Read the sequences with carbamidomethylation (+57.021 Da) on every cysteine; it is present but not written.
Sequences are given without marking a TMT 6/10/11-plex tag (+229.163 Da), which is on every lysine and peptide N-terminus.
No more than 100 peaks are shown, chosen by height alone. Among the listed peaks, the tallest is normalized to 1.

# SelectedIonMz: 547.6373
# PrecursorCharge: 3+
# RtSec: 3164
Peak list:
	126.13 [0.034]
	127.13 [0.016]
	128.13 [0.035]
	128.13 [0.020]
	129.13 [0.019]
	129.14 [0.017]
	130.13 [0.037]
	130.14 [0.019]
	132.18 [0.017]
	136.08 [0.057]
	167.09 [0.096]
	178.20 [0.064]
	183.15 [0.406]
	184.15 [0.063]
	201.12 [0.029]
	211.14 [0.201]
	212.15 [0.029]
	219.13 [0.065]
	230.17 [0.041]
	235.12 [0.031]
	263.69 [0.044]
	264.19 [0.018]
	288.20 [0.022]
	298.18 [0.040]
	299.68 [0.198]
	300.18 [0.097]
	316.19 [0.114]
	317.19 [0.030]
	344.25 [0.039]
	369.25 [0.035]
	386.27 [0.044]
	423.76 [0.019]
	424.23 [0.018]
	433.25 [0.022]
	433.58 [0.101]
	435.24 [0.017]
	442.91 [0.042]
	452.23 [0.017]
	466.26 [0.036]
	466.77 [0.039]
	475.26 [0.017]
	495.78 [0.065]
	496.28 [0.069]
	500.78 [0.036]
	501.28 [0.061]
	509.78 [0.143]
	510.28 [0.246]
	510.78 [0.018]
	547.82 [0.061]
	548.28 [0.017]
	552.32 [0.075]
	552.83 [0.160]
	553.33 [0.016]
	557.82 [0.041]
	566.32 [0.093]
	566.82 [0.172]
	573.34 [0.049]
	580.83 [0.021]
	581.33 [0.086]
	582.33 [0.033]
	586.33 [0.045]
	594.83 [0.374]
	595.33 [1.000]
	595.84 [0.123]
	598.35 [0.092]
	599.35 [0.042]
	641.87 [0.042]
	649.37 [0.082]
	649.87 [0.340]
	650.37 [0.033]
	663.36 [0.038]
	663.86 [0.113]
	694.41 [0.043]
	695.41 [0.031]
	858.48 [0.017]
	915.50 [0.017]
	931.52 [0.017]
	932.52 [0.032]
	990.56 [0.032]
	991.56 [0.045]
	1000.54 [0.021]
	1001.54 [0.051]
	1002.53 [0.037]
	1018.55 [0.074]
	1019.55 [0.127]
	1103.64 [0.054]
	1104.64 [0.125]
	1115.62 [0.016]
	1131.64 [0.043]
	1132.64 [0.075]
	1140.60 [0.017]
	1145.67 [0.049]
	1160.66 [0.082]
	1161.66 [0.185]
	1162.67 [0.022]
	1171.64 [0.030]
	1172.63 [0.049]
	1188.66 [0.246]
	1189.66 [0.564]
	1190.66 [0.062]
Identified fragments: 219.13 is y2; 316.19 is y3; 386.27 is b1; 598.35 is b3; 299.68 is b3^2+; 931.52 is b6; 466.26 is b6^2+; 1018.55 is b7; 509.78 is b7^2+; 1131.64 is b8; 566.32 is b8^2+; 1188.66 is b9; 594.83 is b9^2+; 663.36 is b10^2+; 201.12 is y2-H2O; 298.18 is y3-H2O; 435.24 is y4-H2O; 581.33 is b3-NH3; 694.41 is b4-NH3; 1000.54 is b7-H2O; 500.78 is b7-H2O^2+; 1171.64 is b9-NH3; 990.56 is a7; 1103.64 is a8; 1160.66 is a9; 136.08 is imm. Y; 230.17 is whole tag; 126.13 is reporter; 127.13 is reporter; 128.13 is reporter; 128.13 is reporter; 129.13 is reporter; 129.14 is reporter; 130.13 is reporter; 130.14 is reporter; 300.18 is b3^2+ isotope; 317.19 is y3 isotope; 466.77 is b6^2+ isotope; 582.33 is b3-NH3 isotope; 599.35 is b3 isotope; 695.41 is b4-NH3 isotope
Sequence: RPDLYGSLGHPLS - near certain, 99%
Theoretical neutral mass: 1639.8885 Da; Matched intensity: 32%; Cleavages seen: 8 of 12; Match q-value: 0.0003; Species: Mus musculus; Observed mass: 1639.890 Da; Order taken from the database: P2-D3, L4-G6, L12-S13

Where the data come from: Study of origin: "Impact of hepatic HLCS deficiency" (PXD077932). Sample: Mus musculus. The digesting enzyme was trypsin. Fragmentation was carried out by HCD, with Orbitrap Fusion Lumos as the instrument.